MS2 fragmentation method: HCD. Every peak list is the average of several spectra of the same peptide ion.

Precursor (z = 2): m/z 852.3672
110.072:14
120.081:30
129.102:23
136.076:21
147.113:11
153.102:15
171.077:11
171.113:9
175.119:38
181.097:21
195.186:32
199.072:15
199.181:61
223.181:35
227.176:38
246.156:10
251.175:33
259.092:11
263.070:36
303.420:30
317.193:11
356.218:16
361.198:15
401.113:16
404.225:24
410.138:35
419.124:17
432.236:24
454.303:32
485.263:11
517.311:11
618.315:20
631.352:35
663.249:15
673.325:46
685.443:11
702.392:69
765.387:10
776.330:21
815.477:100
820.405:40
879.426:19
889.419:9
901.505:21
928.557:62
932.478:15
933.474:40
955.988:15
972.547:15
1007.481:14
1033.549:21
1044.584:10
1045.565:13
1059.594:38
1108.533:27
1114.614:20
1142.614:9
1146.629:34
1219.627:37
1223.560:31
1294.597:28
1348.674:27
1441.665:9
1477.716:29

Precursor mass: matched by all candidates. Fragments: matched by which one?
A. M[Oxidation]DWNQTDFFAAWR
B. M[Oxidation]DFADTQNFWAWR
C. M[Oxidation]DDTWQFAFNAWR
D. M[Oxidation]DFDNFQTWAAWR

M[Oxidation]DFADTQNFWAWR, candidate B.

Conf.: very strong
Interpreted peaks: 120.081: immonium F | 175.119: y1 | 199.072: b2-CH4SO | 263.070: b2 | 361.198: y2 | 410.138: b3 | 432.236: y3 | 618.315: y4 | 765.387: y5 | 879.426: y6 | 1007.481: y7 | 1108.533: y8 | 1223.560: y9 | 1294.597: y10 | 1441.665: y11